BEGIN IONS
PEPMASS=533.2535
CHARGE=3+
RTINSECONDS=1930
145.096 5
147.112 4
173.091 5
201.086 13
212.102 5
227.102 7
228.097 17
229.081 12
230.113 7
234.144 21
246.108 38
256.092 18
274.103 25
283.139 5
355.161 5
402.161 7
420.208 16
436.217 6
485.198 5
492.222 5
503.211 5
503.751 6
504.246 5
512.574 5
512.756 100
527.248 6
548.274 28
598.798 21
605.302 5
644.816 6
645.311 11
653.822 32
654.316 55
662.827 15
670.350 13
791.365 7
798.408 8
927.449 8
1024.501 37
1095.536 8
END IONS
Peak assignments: 147.11 -> y1 +K, 234.14 -> y2 +S, 420.21 -> y4 +GE, 670.35 -> y6 +HI, 798.41 -> y7 +Q, 927.45 -> y8 +E, 1024.50 -> y9 +P, 512.76 -> y9++, 1095.54 -> y10 +A, 548.27 -> y10++, 598.80 -> y11++ +T, 662.83 -> y12++ +Q, 274.10 -> b2 +[Carbamidomethyl]-SE, 402.16 -> b3 +Q, 503.21 -> b4 +T, 173.09 -> y3-H2O++, 503.75 -> y9-H2O++, 504.25 -> y9-NH3++, 653.82 -> y12-H2O++, 654.32 -> y12-NH3++, 256.09 -> b2-H2O, 485.20 -> b4-H2O, 246.11 -> a2, 527.25 -> precursor-H2O+++, 212.10 -> internal QT-H2O, 227.10 -> internal PE, 230.11 -> internal QT, 355.16 -> internal PEQ, 492.22 -> internal PEQH, 605.30 -> internal PEQHI
Putative peptide: [Carbamidomethyl]-SEQTAPEQHIGESK (0.55); SE[Carbamidomethyl]QTAPEQHIGESK (0.20)
The fragments leave the site open.
Observed mass: 1596.739 Da

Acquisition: Sample from Arabidopsis thaliana. Peptides were generated by digestion with trypsin.